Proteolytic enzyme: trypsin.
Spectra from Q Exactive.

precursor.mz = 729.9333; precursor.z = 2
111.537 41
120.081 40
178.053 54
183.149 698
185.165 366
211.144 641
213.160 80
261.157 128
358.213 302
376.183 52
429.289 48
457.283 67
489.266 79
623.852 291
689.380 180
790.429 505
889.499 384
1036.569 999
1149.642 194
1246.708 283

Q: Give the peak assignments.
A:
| m/z | ion |
|---|---|
| 261.157 | y(3) +GGK |
| 376.183 | y(4) +D |
| 489.266 | y(5) +L |
| 689.380 | y(7) +SL |
| 790.429 | y(8) +T |
| 889.499 | y(9) +V |
| 1036.569 | y(10) +F |
| 1149.642 | y(11) +L |
| 1246.708 | y(12) +P |
| 623.852 | y(12)++ |
| 213.160 | b(2) +VI |
| 185.165 | a(2) |
| 183.149 | internal IP-CO |
| 211.144 | internal IP |
| 358.213 | internal PLF |
| 457.283 | internal PLFV |
| 120.081 | imm. F |

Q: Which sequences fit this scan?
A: VIPLFVTSLLDGGK
Certainty: 0.99
Also possible: none in contention

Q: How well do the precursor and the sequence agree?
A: Taking 729.9320 as the calculated m/z, the error equals +1.8 ppm.